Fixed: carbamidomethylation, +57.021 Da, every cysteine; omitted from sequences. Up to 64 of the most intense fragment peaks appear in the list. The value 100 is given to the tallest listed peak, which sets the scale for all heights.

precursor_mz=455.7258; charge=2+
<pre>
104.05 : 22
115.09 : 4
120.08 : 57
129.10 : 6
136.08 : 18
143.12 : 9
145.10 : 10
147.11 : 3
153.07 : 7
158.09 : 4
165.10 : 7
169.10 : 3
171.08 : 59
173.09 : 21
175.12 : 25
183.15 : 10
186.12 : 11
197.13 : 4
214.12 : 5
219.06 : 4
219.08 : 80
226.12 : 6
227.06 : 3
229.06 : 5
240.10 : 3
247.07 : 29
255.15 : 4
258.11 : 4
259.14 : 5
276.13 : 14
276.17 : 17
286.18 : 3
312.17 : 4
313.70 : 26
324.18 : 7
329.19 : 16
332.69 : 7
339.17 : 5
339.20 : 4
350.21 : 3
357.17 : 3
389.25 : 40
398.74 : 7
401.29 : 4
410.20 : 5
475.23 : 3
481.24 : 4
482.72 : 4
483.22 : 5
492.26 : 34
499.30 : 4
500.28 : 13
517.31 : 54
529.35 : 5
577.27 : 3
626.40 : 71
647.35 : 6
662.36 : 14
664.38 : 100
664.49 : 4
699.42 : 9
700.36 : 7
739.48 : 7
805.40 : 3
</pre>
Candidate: DMFQLTR (confident, 99%)
Modifications: none; Molecular formula: C39H63N11O12S; Calculated monoisotopic mass: 909.4378 Da; Error: -0.9 ppm; Taxon: Marchantia polymorpha; Observed mass: 909.437 Da
Fragment assignments: imm(M) at 104.05, imm(F) at 120.08, y1-NH3 at 158.09, y1 at 175.12, a2 at 219.08, b2-H2O at 229.06, b2 at 247.07, y2-NH3 at 259.14, int FQ at 276.13, y2 at 276.17, y5-NH3++ at 324.18, y5++ at 332.69, y3 at 389.25, y4-NH3 at 500.28, y4 at 517.31, y5-NH3 at 647.35, y5 at 664.38
Looks chimeric with: EQVAAAMGIYGPR, 3+, precursor 454.90. Ions: b2 at 258.11, y3 at 329.19, b3 at 357.17, y4 at 492.26, y6 at 662.36

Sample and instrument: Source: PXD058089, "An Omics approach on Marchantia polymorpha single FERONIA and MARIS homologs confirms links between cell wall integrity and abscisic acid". Sample origin: Marchantia polymorpha. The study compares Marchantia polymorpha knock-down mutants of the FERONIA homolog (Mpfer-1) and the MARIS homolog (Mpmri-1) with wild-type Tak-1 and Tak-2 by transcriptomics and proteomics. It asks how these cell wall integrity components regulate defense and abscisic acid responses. Experimental condition: run type: fraction series; material: thallus with rhizoids; pooled conditions: Tak-1, Tak-2, Mpfer-1, Mpmri-1; extract: strong cation exchange fractionation; fraction: SCX fraction 6. Proteins were subjected to digestion with trypsin. Which instrument and fragmentation? Q Exactive Plus and HCD.